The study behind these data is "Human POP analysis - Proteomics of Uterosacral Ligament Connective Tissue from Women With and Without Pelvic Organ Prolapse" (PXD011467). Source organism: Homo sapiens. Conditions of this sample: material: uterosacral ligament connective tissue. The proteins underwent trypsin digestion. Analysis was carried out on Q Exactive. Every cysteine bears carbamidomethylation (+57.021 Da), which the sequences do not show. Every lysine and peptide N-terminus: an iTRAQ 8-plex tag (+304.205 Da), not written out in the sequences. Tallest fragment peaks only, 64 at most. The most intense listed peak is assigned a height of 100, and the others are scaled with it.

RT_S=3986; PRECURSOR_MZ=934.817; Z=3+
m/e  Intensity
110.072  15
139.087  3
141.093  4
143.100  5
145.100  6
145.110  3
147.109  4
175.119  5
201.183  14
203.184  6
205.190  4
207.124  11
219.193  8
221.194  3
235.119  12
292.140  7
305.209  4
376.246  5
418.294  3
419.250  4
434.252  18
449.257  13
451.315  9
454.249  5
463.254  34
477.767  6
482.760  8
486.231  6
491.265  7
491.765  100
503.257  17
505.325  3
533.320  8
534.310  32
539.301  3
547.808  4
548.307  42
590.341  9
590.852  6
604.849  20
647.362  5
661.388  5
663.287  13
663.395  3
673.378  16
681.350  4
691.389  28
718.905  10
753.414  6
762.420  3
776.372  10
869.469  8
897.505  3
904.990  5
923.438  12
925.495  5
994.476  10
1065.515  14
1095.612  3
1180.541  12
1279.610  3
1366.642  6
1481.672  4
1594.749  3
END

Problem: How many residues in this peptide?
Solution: A total of 24 residues.

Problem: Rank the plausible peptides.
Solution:
1) EVGTPHGIILDSVDAAFICPGSSR, 99%

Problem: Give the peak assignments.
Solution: 491.77 (b7(2+)) | 548.31 (b8(2+)) | 463.25 (b6(2+)) | 691.39 (b4) | 604.85 (b9(2+)) | 434.25 (b1) | 503.26 (y5) | 673.38 (b4-H2O) | 110.07 (immonium H) | 1065.52 (y10) | 663.29 (y6) | 1180.54 (y11) | 923.44 (y8) | 235.12 (int PH) | 207.12 (int PH-CO) | 994.48 (y9) | 718.91 (b11(2+)) | 776.37 (y7) | 590.34 (b3) | 482.76 (b7-H2O(2+)) | 533.32 (b2) | 869.47 (b14(2+)) | 292.14 (int PHG) | 1366.64 (y13) | 486.23 (y5-NH3) | 753.41 (b12-H2O(2+)) | 661.39 (b10(2+)) | 925.50 (b6) | 175.12 (y1) | 454.25 (b6-H2O(2+)) | 904.99 (b15(2+)) | 1481.67 (y14) | 663.40 (a4) | 762.42 (b12(2+)) | 1594.75 (y15) | 1095.61 (b8) | 897.51 (a6) | 505.33 (a2) | 1279.61 (y12) | 539.30 (b8-H2O(2+))

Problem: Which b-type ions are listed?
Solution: b1, b2, b3, b4, b6, b7, b8, b9, b10, b11, b12, b14 and b15.

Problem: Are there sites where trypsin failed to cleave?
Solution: None present.